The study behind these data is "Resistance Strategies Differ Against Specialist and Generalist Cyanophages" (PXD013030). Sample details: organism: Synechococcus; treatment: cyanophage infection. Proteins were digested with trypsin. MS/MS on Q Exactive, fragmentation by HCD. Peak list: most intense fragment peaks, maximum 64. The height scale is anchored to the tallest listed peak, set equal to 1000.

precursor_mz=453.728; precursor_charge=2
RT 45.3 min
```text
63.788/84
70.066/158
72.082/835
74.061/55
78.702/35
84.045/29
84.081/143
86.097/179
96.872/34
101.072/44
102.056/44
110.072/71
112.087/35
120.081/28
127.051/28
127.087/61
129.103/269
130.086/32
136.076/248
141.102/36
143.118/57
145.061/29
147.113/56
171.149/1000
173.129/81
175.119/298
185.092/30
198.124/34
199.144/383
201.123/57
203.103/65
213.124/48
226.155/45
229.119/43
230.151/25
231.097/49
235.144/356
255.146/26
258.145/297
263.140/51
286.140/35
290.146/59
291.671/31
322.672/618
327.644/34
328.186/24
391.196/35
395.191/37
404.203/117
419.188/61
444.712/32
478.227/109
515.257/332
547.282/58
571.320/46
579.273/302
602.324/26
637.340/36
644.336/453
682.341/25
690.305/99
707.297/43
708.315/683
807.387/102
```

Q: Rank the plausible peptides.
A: VVETSTDR [99%]

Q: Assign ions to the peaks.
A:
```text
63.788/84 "?"
70.066/158 "?"
72.082/835 "Imm-V"
74.061/55 "Imm-T"
78.702/35 "?"
84.045/29 "Imm-E-H2O"
84.081/143 "?"
86.097/179 "?"
96.872/34 "?"
101.072/44 "?"
102.056/44 "Imm-E"
110.072/71 "?"
112.087/35 "Imm-R-NH3"
120.081/28 "?"
127.051/28 "?"
127.087/61 "?"
129.103/269 "?"
130.086/32 "?"
136.076/248 "?"
141.102/36 "?"
143.118/57 "?"
145.061/29 "?"
147.113/56 "?"
171.149/1000 "a2"
173.129/81 "?"
175.119/298 "y1"
185.092/30 "?"
198.124/34 "?"
199.144/383 "b2"
201.123/57 "VE-CO internal"
203.103/65 "ET-CO internal"
213.124/48 "?"
226.155/45 "?"
229.119/43 "VE internal"
230.151/25 "?"
231.097/49 "ET internal"
235.144/356 "?"
255.146/26 "?"
258.145/297 "?"
263.140/51 "?"
286.140/35 "?"
290.146/59 "y2"
291.671/31 "?"
322.672/618 "?"
327.644/34 "?"
328.186/24 "b3"
391.196/35 "y3"
395.191/37 "y7-H2O++"
404.203/117 "?"
419.188/61 "?"
444.712/32 "?"
478.227/109 "y4"
515.257/332 "?"
547.282/58 "?"
571.320/46 "?"
579.273/302 "y5"
602.324/26 "?"
637.340/36 "?"
644.336/453 "?"
682.341/25 "?"
690.305/99 "y6-H2O"
707.297/43 "?"
708.315/683 "y6"
807.387/102 "y7"
```

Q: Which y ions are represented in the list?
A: y1, y2, y3, y4, y5, y6 and y7.

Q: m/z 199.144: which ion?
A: The ion observed at m/z 199.144 is b2. It represents the first 2 residues (VV), charge 1+.

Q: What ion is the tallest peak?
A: m/z 171.149 = a2; the first 2 residues (VV), charge 1+, minus CO.